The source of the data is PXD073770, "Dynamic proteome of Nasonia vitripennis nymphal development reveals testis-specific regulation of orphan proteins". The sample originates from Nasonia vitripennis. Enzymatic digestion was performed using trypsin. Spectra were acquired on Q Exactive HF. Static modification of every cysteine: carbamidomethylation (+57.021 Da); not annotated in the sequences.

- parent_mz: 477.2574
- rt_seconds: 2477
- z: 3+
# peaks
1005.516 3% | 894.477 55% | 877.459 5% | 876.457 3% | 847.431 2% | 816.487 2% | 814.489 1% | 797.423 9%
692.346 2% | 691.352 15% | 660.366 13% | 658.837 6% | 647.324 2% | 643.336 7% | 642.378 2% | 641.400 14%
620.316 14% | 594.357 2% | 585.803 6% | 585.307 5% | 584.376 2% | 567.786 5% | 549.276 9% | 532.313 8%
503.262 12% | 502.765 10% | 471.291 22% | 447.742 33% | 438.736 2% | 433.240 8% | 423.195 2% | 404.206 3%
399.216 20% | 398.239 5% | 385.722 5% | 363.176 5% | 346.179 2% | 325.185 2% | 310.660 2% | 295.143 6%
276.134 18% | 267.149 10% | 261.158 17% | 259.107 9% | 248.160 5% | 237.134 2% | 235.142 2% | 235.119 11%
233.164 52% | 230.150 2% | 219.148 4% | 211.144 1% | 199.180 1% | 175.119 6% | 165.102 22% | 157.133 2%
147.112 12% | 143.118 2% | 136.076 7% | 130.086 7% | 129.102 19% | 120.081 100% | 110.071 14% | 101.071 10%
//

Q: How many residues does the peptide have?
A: It contains 12 residues.

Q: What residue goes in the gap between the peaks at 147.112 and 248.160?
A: It works out to 101.048, which fits threonine (T) (residue mass 101.048).

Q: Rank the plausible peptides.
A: {"LFFQPHQVGQTK": 0.99}

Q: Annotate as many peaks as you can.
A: immonium Q = 101.071; immonium H = 110.071; immonium F = 120.081; y1-H2O = 129.102; y1-NH3 = 130.086; y1 = 147.112; y2-H2O = 230.150; a2 = 233.164; PH internal = 235.119; y2 = 248.160; b2 = 261.158; FF-CO internal = 267.149; FQ internal = 276.134; FF internal = 295.143; QPH internal = 363.176; y7++ = 399.216; y4 = 433.240; y8-H2O++ = 438.736; y8++ = 447.742; y9-H2O++ = 502.765; y9-NH3++ = 503.262; y5 = 532.313; y10++ = 585.307; y10++ isotope = 585.803; y6-NH3 = 643.336; PHQVGQ internal = 647.324; y11++ = 658.837; y6 = 660.366; y7 = 797.423; y8-NH3 = 877.459; y8 = 894.477; y9-NH3 = 1005.516
Apparently also in the isolation window: HVSPAGAAVGIPLNK, charge 3, m/z 477.61; its peaks: b2 = 237.134; y4 = 471.291; b6 = 549.276; y5 = 584.376; b7 = 620.316; y6 = 641.400; b8 = 691.352